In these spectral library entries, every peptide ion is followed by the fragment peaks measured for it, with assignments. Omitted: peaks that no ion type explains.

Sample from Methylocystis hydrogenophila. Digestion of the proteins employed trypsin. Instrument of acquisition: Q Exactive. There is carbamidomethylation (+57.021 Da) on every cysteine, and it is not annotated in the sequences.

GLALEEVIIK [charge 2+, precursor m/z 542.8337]
84.0814/6 "immonium K-NH3"
86.0971/52 "immonium L/I"
129.1024/7 "y1-H2O"
130.0868/6 "y1-NH3"
143.1180/100 "a2"
147.1128/15 "y1"
157.1336/25 "internal-LA-CO"
171.1128/71 "b2"
185.1286/14 "internal-LA"
229.1181/2 "internal-EV"
242.1499/42 "b3"
259.0921/3 "internal-EE"
260.1969/14 "y2"
314.1699/1 "internal-ALE"
327.2380/3 "a4"
342.2019/3 "internal-EVI"
355.2333/2 "b4"
358.1611/10 "internal-EEV"
372.1748/4 "internal-LEE"
373.2807/11 "y3"
422.2636/4 "y7^2"
471.2442/13 "internal-LEEV"
472.3490/6 "y4"
533.8286/2 "parent-H2O^2"
601.3925/13 "y5"
712.4265/4 "y6-H2O"
730.4343/46 "y6"
843.5176/29 "y7"
914.5552/37 "y8"
Certainty: 0.99

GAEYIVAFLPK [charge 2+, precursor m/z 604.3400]
84.0450/10 "immonium E-H2O"
84.0813/5 "immonium K-NH3"
86.0971/55 "immonium L/I"
101.0714/51 "a2"
102.0554/43 "immonium E"
120.0810/33 "immonium F"
129.0660/77 "b2"
129.1022/8 "y1-H2O"
130.0861/4 "y1-NH3"
136.0758/23 "immonium Y"
143.1178/5 "internal-VA-CO"
147.1127/12 "y1"
171.1129/6 "internal-VA"
185.1647/9 "internal-IV-CO"
201.0869/4 "internal-AE"
213.1596/8 "internal-IV"
219.1130/7 "internal-AF"
226.1549/13 "y2-H2O"
230.1134/5 "a3"
244.1656/100 "y2"
249.1595/10 "internal-YI-CO"
258.1085/57 "b3"
265.1183/15 "internal-EY-CO"
277.1541/7 "internal-YI"
284.1977/6 "internal-IVA"
293.1130/16 "internal-EY"
318.1808/20 "internal-VAF"
332.1975/5 "internal-AFL"
357.2497/22 "y3"
393.1772/14 "a4"
421.1719/21 "b4"
431.2657/18 "internal-IVAF"
504.3186/14 "y4"
506.2622/5 "a5"
534.2559/5 "b5"
575.3553/35 "y5"
595.3296/6 "parent-H2O^2"
674.4240/68 "y6"
787.5078/43 "y7"
950.5709/29 "y8"
1079.6207/5 "y9"
Certainty: 0.99

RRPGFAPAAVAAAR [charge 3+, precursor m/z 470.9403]
112.0873/15 "immonium R-NH3"
120.0809/61 "immonium F"
141.1020/22 "internal-AP-CO"
157.1084/15 "b2^2"
158.0922/27 "y1-NH3"
169.0970/28 "internal-AP"
171.1129/15 "internal-AV"
175.1188/100 "y1"
229.1317/18 "y2-NH3"
234.1460/18 "b4^2"
240.1337/19 "internal-APA"
307.6806/18 "b5^2"
317.1934/17 "y3"
343.1982/41 "b6^2"
363.7167/53 "y8^2"
388.2304/60 "y4"
391.7237/17 "b7^2"
427.2433/23 "b8^2"
450.2565/18 "b4-NH3"
462.7625/53 "b9^2"
487.2982/39 "y5"
512.2972/50 "b10^2"
547.8143/67 "b11^2"
558.3361/58 "y6"
583.3336/58 "b12^2"
597.3271/31 "b5-NH3"
618.8527/28 "b13^2"
627.8579/16 "y13^2"
629.3739/59 "y7"
668.3615/58 "b6-NH3"
726.4249/86 "y8"
1098.6017/14 "y12"
Certainty: 0.99

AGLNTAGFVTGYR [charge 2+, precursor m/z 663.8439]
120.0810/13 "immonium F"
129.0661/6 "b2"
136.0759/6 "immonium Y"
143.1180/7 "internal-GL-CO"
171.1128/7 "internal-GL"
175.1190/13 "y1"
188.1034/4 "internal-NT-CO"
198.0872/6 "internal-NT-H2O"
216.0979/14 "internal-NT"
228.1344/14 "internal-LN"
242.1497/14 "b3"
285.1560/6 "internal-GLN"
344.1565/4 "internal-NTAG"
356.1925/9 "b4"
395.2036/13 "y3"
439.2298/8 "b5-H2O"
440.2132/4 "b5-NH3"
457.2389/7 "b5"
496.2511/25 "y4"
510.2670/7 "b6-H2O"
511.2527/5 "b6-NH3"
534.2663/12 "y10-H2O^2"
595.3200/22 "y5"
654.8372/4 "parent-H2O^2"
655.3365/7 "parent-NH3^2"
742.3884/19 "y6"
799.4096/100 "y7"
870.4464/68 "y8"
953.4828/6 "y9-H2O"
971.4941/37 "y9"
1067.5284/7 "y10-H2O"
1068.5126/11 "y10-NH3"
1085.5386/28 "y10"
Certainty: 0.99